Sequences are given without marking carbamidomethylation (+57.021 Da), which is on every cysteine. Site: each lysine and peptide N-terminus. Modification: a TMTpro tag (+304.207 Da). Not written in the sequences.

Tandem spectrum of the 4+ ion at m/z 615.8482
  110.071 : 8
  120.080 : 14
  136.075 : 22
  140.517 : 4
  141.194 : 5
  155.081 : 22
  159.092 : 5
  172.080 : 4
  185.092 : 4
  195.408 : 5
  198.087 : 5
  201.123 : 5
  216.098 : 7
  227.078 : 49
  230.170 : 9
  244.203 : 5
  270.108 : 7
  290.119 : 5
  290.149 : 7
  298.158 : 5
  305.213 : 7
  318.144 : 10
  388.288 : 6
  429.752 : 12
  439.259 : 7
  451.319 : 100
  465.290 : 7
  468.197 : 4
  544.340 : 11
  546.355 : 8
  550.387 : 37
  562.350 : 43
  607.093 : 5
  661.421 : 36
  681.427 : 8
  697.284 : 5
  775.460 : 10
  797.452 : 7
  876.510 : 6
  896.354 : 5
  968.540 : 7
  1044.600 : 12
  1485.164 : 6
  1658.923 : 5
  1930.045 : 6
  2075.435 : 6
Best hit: GVTVNTVSPGYIATDMVK
Match confidence: 90%
Mods: only the fixed ones
Chemical formula: C97[13C]14H184N22[15N]4O33S
Theoretical neutral mass: 2459.3591 Da
Precursor error: +1.9 ppm
Intensity explained: 62%
Bond coverage: 8 of 17
Stretches of unproven order: G1-T3, V7-I12, A13-D15
Marked peaks: 136.075: imm(Y), 155.081: internal-PG, 185.092: internal-SP, 198.087: internal-NT-H2O, 201.123: internal-VT, 216.098: internal-NT, 305.213: cleaved tag, 318.144: internal-PGY, 451.319: y1, 544.340: b3-H2O, 550.387: y2, 562.350: b3, 661.421: b4, 681.427: y3, 775.460: b5, 876.510: b6, 968.540: y6, 1044.600: b8-H2O

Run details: Peptides were generated by digestion with trypsin. The experiment used Orbitrap Exploris 480 as its mass spectrometer. The software merged each recognised isotope cluster into one peak at charge 1.